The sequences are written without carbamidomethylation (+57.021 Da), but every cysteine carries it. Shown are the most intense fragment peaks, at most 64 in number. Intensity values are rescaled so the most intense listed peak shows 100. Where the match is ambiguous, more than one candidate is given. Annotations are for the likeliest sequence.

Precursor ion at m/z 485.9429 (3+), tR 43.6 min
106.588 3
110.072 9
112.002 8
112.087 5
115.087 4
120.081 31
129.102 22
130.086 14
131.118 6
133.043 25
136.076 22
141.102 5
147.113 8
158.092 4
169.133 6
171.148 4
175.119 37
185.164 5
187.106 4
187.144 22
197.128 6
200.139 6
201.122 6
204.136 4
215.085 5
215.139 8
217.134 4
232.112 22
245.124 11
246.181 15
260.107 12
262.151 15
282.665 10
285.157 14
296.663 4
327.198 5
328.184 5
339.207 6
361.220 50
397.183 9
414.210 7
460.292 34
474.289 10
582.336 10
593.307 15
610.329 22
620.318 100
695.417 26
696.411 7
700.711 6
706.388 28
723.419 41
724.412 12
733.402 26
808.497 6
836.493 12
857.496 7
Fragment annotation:
immonium R-NH3 112.087
immonium C(cam) 133.043
y(1)-NH3 158.092
int. PV-CO 169.133
y(1) 175.119
int. VS 187.106
int. PV 197.128
int. CV-CO 232.112
y(2)-NH3 245.124
int. CV 260.107
y(2) 262.151
b(5)-H2O(2+) 296.663
y(3) 361.220
b(3)-NH3 397.183
b(3) 414.210
y(4) 460.292
a(5) 582.336
b(5)-NH3 593.307
b(5) 610.329
y(5) 620.318
a(6) 695.417
b(6)-NH3 706.388
b(6) 723.419
y(6) 733.402
b(7) 836.493
Putative peptide: QERPVLLCVVSR (high)
Modified residues: only the fixed ones
Formula: C62H110N20O18S
Explained intensity: 64%
Bond coverage: 8 of 11
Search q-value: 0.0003
Order taken from the database: Q1-R3, P4-V5

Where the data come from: Sample details: organism: Treponema pedis; material: cell pellet. Protease: trypsin. Tandem mass spectra were obtained on Q Exactive.